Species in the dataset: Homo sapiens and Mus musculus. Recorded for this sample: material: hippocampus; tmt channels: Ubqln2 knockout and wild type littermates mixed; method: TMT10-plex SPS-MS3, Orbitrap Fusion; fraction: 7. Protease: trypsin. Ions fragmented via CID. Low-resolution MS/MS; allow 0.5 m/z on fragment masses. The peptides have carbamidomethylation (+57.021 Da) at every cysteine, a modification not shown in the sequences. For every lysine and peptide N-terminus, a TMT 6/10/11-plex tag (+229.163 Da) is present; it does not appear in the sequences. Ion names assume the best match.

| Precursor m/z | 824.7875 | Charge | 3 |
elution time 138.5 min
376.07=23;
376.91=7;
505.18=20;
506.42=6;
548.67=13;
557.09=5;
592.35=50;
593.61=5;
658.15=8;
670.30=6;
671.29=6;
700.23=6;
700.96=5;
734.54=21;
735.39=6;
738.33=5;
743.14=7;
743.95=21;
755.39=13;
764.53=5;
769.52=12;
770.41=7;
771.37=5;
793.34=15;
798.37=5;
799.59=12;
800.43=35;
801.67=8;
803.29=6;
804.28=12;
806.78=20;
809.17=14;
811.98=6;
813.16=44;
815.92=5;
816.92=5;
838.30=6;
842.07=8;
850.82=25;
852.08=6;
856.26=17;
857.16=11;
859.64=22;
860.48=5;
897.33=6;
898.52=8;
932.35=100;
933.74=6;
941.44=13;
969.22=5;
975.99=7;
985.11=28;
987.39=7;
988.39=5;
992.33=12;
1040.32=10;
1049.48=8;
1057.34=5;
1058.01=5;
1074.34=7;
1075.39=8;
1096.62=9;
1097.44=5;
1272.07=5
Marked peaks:
| m/z | ion |
|---|---|
| 376.07 | y1 |
| 505.18 | y2 |
| 755.39 | y4 |
| 856.26 | y5 |
| 987.39 | y6 |
| 1074.34 | y7 |
| 670.30 | b4 |
| 769.52 | b5 |
| 1096.62 | b8 |
| 809.17 | b13^2 |
| 859.64 | b14^2 |
| 941.44 | b15^2 |
| 1049.48 | b17^2 |
| 738.33 | y4-NH3 |
| 838.30 | y5-H2O |
| 734.54 | b12-H2O^2 |
| 800.43 | b13-H2O^2 |
| 932.35 | b15-H2O^2 |
| 592.35 | y3 or b9^2 |
| 376.91 | y1 13C |
| 770.41 | b5 13C |
| 857.16 | y5 13C |
| 988.39 | y6 13C |
| 1097.44 | b8 13C |
Hits:
- TLLLVQQASSQSMTYSEK	confident, 99%
PTMs: only the fixed ones
Molecular formula: C102[13C]8H184N24[15N]2O35S
Monoisotopic mass: 2471.3347 Da
Observed mass: 2471.341 Da